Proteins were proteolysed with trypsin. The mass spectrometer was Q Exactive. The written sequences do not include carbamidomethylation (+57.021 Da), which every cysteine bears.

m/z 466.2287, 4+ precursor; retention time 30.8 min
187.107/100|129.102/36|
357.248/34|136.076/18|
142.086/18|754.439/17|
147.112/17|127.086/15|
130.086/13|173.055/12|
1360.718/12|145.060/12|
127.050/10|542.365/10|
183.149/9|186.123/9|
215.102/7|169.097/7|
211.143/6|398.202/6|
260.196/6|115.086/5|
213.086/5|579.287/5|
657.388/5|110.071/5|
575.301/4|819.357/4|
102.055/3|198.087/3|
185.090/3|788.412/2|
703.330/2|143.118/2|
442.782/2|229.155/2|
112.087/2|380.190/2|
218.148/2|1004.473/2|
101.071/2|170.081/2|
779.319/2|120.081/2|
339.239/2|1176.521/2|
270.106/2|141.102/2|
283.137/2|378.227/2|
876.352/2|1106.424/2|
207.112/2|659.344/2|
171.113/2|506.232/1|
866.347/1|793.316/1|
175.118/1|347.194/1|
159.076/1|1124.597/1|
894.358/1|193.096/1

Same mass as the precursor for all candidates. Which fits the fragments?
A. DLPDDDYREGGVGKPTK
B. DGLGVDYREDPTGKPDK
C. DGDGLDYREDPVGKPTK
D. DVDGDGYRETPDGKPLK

D
Match counts for b and y ions: 1 for A, 2 for B, 2 for C and 8 for D.

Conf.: 0.99
Peaks accounted for: 187.107: a2+; 129.102: y1-H2O+; 357.248: y3+; 136.076: Y immonium; 754.439: y7+; 147.112: y1+; 130.086: y1-NH3+; 173.055: DG internal; 1360.718: y12+; 145.060: DG-CO internal; 542.365: y5+; 183.149: PL-CO internal; 186.123: GK internal; 215.102: b2+; 211.143: PL internal; 398.202: PDGK internal; 260.196: y2+; 213.086: PD internal; 657.388: y6+; 102.055: E immonium; 185.090: PD-CO internal; 112.087: R-NH3 immonium; 339.239: y3-H2O+; 270.106: PDG internal; 506.232: GYRE internal